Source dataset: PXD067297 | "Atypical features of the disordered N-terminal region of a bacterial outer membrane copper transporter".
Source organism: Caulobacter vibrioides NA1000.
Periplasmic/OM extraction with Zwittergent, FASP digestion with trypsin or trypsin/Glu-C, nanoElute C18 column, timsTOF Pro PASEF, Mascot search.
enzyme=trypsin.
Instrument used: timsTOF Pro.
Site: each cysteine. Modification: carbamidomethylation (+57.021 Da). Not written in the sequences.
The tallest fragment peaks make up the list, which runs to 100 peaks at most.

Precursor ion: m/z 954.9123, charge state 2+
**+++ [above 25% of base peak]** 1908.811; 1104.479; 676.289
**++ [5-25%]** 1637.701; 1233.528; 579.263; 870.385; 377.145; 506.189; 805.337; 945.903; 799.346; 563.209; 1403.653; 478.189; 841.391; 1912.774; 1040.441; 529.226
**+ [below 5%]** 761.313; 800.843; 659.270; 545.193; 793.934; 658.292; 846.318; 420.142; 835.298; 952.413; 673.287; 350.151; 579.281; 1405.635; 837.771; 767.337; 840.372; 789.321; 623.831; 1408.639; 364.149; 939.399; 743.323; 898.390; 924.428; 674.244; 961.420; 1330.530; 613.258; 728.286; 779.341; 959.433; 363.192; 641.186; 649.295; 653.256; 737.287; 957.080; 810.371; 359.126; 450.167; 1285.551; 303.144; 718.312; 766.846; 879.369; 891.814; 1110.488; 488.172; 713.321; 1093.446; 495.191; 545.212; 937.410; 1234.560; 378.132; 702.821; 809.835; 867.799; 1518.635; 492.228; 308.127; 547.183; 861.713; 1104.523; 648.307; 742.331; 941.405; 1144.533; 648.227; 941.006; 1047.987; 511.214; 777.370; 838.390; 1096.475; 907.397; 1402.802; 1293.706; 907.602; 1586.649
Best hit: NDFEGLEFSAGYSETDK
Match confidence: 99%
Modifications: none
Monoisotopic mass: 1907.8061 Da
Mass error: +2.1 ppm
Explained intensity: 63%
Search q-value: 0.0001
Protein's organism: Caulobacter vibrioides
Neutral mass: 1907.810 Da
Order not shown by the fragments: N1-D2, T15-K17
What each peak is: GYS internal at 308.13, y3 at 363.19, EFS internal at 364.15, b3 at 377.15, b4-H2O at 488.17, y4 at 492.23, b4 at 506.19, b5-H2O at 545.19, b5 at 563.21, y5 at 579.26, b6-H2O at 658.29, b6-NH3 at 659.27, b6 at 676.29, y6 at 742.33, y14^2+ at 766.85, y7 at 799.35, b7 at 805.34, y15^2+ at 840.37, y8 at 870.39, y9-H2O at 939.40, p-H2O^2+ at 945.90, b8 at 952.41, b10-NH3 at 1093.45, y10 at 1104.48, b10 at 1110.49, y11 at 1233.53, y13 at 1403.65, p at 1908.81